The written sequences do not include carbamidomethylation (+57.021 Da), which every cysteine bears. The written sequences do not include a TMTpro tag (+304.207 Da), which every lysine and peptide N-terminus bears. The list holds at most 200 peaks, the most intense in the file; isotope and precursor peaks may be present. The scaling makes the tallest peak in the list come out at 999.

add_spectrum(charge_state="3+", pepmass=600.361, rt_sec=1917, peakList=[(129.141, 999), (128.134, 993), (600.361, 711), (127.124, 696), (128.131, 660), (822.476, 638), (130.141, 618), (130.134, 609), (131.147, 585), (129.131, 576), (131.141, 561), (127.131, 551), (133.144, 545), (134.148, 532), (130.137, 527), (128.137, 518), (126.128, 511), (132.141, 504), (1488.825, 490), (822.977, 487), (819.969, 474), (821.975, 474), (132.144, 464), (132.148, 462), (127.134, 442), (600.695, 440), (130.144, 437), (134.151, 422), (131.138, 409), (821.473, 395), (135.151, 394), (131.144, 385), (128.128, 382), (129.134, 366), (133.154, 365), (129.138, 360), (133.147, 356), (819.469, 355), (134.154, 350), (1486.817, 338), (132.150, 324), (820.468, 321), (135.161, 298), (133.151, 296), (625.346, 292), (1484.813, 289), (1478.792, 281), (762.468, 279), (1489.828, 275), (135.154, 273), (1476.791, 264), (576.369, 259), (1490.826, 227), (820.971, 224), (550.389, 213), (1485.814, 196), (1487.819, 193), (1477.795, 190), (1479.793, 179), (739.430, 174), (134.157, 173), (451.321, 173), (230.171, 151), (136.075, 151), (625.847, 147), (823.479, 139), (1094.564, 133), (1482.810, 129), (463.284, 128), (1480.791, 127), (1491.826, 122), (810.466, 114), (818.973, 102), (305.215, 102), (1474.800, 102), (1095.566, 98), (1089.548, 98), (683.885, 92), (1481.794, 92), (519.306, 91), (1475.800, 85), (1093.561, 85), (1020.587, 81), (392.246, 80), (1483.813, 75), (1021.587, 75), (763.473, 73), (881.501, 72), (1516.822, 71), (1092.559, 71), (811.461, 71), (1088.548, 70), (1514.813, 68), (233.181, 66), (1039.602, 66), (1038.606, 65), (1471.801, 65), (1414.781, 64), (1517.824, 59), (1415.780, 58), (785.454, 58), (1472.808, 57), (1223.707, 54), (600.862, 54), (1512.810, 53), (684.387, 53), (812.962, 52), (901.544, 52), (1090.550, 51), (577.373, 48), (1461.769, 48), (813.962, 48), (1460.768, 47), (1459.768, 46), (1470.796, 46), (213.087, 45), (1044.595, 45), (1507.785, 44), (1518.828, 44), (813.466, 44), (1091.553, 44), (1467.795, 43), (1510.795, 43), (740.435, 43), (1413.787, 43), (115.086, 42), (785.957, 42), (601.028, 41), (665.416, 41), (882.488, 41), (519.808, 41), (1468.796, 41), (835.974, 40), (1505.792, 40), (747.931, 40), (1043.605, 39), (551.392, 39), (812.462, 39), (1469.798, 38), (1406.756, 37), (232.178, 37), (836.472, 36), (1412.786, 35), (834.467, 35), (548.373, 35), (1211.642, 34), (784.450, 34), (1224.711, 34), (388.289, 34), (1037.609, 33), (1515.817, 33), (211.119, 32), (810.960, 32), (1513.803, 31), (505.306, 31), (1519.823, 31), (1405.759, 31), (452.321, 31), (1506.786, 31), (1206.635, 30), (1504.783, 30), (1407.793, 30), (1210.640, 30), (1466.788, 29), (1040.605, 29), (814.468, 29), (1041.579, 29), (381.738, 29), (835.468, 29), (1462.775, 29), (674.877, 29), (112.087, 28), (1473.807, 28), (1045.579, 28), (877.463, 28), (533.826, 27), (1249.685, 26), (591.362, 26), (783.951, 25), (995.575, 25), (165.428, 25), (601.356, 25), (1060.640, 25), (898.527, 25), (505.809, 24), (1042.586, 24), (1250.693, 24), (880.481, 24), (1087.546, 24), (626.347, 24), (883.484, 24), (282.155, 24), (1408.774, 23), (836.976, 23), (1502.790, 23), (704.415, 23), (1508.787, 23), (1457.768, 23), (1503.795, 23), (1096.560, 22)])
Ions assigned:
- reporter, 129.141
- reporter, 128.134
- precursor+++, 600.361
- reporter, 127.124
- reporter, 128.131
- reporter, 130.141
- reporter, 130.134
- reporter, 131.147
- reporter, 129.131
- reporter, 131.141
- reporter, 127.131
- reporter, 133.144
- reporter, 134.148
- reporter, 130.137
- reporter, 128.137
- reporter, 126.128
- reporter, 132.141
- reporter, 132.144
- reporter, 132.148
- reporter, 127.134
- precursor+++ M+1, 600.695
- reporter, 130.144
- reporter, 134.151
- reporter, 131.138
- reporter, 135.151
- reporter, 131.144
- reporter, 128.128
- reporter, 129.134
- reporter, 133.154
- reporter, 129.138
- reporter, 133.147
- reporter, 134.154
- reporter, 132.150
- reporter, 135.161
- reporter, 133.151
- b9++, 625.346
- y4, 762.468
- reporter, 135.154
- b3, 576.369
- y2, 550.389
- b4, 739.430
- reporter, 134.157
- y1, 451.321
- imm. Y, 136.075
- b9++ M+1, 625.847
- b2, 463.284
- b5, 810.466
- intact tag, 305.215
- b7++, 519.306
- b7-NH3, 1020.587
- b1, 392.246
- b7-NH3 M+1, 1021.587
- y4 M+1, 763.473
- b6, 881.501
- y8, 1223.707
- y5-NH3, 901.544
- b3 M+1, 577.373
- b4 M+1, 740.435
- precursor+++ M+2, 601.028
- y3, 665.416
- b7++ M+1, 519.808
- y2 M+1, 551.392
- a3, 548.373
- y8 M+1, 1224.711
- b7, 1037.609
- y1 M+1, 452.321
- y4++, 381.738
- b10++, 674.877
- imm. R-NH3, 112.087
- b9, 1249.685
- y7, 1060.640
- b9 M+1, 1250.693
- b9++ M+2, 626.347
- y10++, 704.415
Candidate sequences: {"SAIYAARPDVK": "secure"}
Modifications: only the fixed ones
Molecular formula: C69[13C]14H137N17[15N]4O22
Intensity explained: 65%
Backbone bonds with an ion: 10 of 10
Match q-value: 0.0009
Source protein: Alpha-adducin (ADD1, P35611)
Measured neutral mass: 1798.061 Da
Specificity: one end was not made by the enzyme
Order not fixed by the main ion series: none

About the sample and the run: Origin (species): Homo sapiens. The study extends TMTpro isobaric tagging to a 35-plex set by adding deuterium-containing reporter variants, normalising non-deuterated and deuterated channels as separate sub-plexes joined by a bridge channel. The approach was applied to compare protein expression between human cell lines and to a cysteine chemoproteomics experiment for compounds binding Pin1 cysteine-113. Recorded for this sample: material: cells. Enzyme: trypsin. Dissociation method: HCD.